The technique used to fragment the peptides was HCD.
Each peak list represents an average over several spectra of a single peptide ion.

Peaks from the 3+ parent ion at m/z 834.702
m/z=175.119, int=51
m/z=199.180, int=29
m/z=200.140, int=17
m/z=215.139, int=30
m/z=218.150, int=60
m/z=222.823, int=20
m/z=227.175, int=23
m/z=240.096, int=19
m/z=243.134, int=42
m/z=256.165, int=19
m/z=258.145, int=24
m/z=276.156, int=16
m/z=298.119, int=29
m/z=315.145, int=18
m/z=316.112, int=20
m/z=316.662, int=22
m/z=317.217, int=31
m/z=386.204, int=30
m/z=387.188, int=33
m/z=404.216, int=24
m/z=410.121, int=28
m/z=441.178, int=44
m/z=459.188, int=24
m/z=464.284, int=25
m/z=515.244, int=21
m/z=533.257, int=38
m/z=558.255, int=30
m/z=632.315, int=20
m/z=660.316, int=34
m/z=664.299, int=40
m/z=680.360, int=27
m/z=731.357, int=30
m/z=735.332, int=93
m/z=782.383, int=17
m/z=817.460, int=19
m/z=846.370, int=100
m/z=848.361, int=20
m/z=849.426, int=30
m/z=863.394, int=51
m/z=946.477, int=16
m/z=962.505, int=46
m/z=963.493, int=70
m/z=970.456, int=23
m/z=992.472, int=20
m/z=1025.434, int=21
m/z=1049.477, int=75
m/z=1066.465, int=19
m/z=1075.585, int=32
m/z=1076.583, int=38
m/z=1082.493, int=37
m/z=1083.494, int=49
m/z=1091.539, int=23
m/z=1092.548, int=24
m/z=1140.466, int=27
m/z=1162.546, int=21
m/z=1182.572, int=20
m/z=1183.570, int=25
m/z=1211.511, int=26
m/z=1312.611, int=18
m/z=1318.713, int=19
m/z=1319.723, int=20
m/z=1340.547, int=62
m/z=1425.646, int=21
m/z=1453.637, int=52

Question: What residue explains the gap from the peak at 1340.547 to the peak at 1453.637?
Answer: For a gap of 113.090, the match is leucine or isoleucine (L/I), with residue mass 113.084.

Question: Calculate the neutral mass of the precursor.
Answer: 2501.084 Da, found by subtracting 1.00728 from the m/z and multiplying the difference by 3.

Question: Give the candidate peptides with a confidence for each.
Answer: REM[+15.9949]NIADY[+15.9949]DAELWQAMEQEK
Probability correct: 99%

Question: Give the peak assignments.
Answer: {"y2-H2O": 258.145, "y2": 276.156, "internal DAE": 316.112, "y3-H2O": 386.204, "y3-NH3": 387.188, "y3": 404.216, "internal DY[+15.9949]D": 410.121, "y4-H2O": 515.244, "y4": 533.257, "a5": 632.315, "b5": 660.316, "y5": 664.299, "b6": 731.357, "y6": 735.332, "b7-CH4SO": 782.383, "b7": 846.370, "y7": 863.394, "b8": 1025.434, "y8": 1049.477, "b9": 1140.466, "y9": 1162.546, "b10": 1211.511, "b11": 1340.547, "a12": 1425.646, "b12": 1453.637}